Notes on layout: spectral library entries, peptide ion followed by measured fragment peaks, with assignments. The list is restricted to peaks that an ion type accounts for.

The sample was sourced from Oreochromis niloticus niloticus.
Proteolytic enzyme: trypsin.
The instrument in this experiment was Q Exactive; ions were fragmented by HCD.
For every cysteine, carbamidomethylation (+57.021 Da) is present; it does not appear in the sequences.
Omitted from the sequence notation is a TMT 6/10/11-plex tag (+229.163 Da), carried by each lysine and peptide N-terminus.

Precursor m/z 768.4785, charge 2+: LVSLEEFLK
102.056:0.059 "imm. E"
120.081:0.194 "imm. F"
230.171:1.000 "intact tag"
315.260:0.224 "a1"
343.255:0.475 "b1"
376.277:0.483 "y1"
414.328:0.078 "a2"
442.323:0.274 "b2"
489.361:0.146 "y2"
529.356:0.226 "b3"
636.431:0.138 "y3"
642.442:0.061 "b4"
759.474:0.057 "parent-H2O++"
765.470:0.092 "y4"
771.484:0.164 "b5"
894.513:0.086 "y5"
900.523:0.170 "b6"
1047.596:0.142 "b7"
1094.630:0.156 "y7"
1160.674:0.067 "b8"
1193.701:0.141 "y8"
Probability: 99%

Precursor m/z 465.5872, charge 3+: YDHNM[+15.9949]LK
110.071:1.000 "imm. H"
136.076:0.039 "imm. Y"
230.170:0.553 "intact tag"
314.158:0.045 "b3-H2O++"
323.163:0.259 "b3++"
365.239:0.031 "a1"
376.275:0.570 "y1"
380.184:0.327 "b4++"
393.233:0.065 "b1"
444.256:0.039 "y5++"
453.702:0.029 "b5++"
489.359:0.291 "y2"
508.260:0.699 "b2"
572.397:0.157 "y3-CH4SO"
617.324:0.066 "a3"
636.394:0.037 "y3"
645.319:0.156 "b3"
686.440:0.055 "y4-CH4SO"
Probability: 99%

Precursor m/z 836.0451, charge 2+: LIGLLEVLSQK
230.170:1.000 "intact tag"
284.196:0.034 "int IGL"
315.259:0.326 "a1"
343.253:0.765 "b1"
376.275:0.252 "y1"
428.342:0.063 "a2"
456.337:0.253 "b2"
504.333:0.108 "y2"
513.359:0.217 "b3"
591.365:0.257 "y3"
598.448:0.072 "a4"
626.443:0.217 "b4"
704.449:0.178 "y4"
739.527:0.143 "b5"
803.518:0.122 "y5"
827.038:0.034 "parent-H2O++"
827.535:0.043 "parent-NH3++"
868.569:0.239 "b6"
932.559:0.128 "y6"
967.637:0.143 "b7"
1045.643:0.112 "y7"
1080.720:0.082 "b8"
1158.727:0.040 "y8"
1167.755:0.035 "b9"
1215.749:0.165 "y9"
1328.833:0.115 "y10"
Probability: 99%

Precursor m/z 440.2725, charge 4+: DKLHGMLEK
102.056:0.108 "imm. E"
104.053:0.158 "imm. M"
110.072:0.832 "imm. H"
230.171:0.272 "intact tag"
244.158:0.039 "y2-H2O++"
318.205:0.316 "b4+++"
337.212:0.402 "b5+++"
345.198:0.106 "b1"
351.732:0.168 "b2++"
376.277:0.584 "y1"
408.274:0.703 "b3++"
476.804:0.161 "b4++"
487.309:0.148 "y2-H2O"
505.318:1.000 "y2"
570.836:0.110 "b6++"
618.404:0.295 "y3"
806.467:0.039 "y5"
Probability: 90%

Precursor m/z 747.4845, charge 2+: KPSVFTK
230.170:1.000 "intact tag"
376.275:0.170 "y1"
477.323:0.091 "y2"
559.432:0.160 "a1"
587.428:0.466 "b1"
624.391:0.066 "y3"
723.458:0.026 "y4"
870.580:0.044 "b4"
907.544:0.416 "y6"
Probability: 99%